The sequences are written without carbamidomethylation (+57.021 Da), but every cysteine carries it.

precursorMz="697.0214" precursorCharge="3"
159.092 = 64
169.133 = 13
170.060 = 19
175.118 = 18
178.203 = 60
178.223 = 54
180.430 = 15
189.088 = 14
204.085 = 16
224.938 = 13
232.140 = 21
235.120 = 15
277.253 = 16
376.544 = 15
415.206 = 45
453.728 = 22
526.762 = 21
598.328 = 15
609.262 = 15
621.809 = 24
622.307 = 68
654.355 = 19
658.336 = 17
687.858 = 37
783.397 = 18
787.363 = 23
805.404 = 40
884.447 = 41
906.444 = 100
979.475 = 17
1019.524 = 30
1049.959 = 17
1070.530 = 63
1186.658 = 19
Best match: LARPSEETWITCDNKIR
Confidence: 0.90
Formula: C89H145N27O29S
Calculated monoisotopic mass: 2088.0422 Da
Mass error: +0.1 ppm
Matched intensity: 45%
Cleavages seen: 7 of 16
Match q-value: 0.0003
Order taken from the database: L1-E6, C12-I16
Assignments:
159.092 = 64 = immonium W
169.133 = 13 = unknown
170.060 = 19 = unknown
175.118 = 18 = y1
178.203 = 60 = unknown
178.223 = 54 = unknown
180.430 = 15 = unknown
189.088 = 14 = unknown
204.085 = 16 = unknown
224.938 = 13 = unknown
232.140 = 21 = unknown
235.120 = 15 = unknown
277.253 = 16 = unknown
376.544 = 15 = unknown
415.206 = 45 = unknown
453.728 = 22 = y7²⁺
526.762 = 21 = b9-H2O²⁺
598.328 = 15 = unknown
609.262 = 15 = unknown
621.809 = 24 = unknown
622.307 = 68 = unknown
654.355 = 19 = b6
658.336 = 17 = unknown
687.858 = 37 = unknown
783.397 = 18 = b7
787.363 = 23 = unknown
805.404 = 40 = y6
884.447 = 41 = b8
906.444 = 100 = y7
979.475 = 17 = y16-H2O²⁺
1019.524 = 30 = y8
1049.959 = 17 = unknown
1070.530 = 63 = b9
1186.658 = 19 = unknown

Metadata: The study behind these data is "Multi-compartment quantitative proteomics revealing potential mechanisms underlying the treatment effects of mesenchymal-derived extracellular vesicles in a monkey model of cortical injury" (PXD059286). Sample origin: Macaca mulatta. Recorded for this sample: material: depleted plasma; health: cortical injury of primary motor cortex; time: 14 days after injury (before second infusion). Enzymatic digestion was performed using trypsin. The fragmentation method was HCD, and the measurements were made on Orbitrap Fusion Lumos.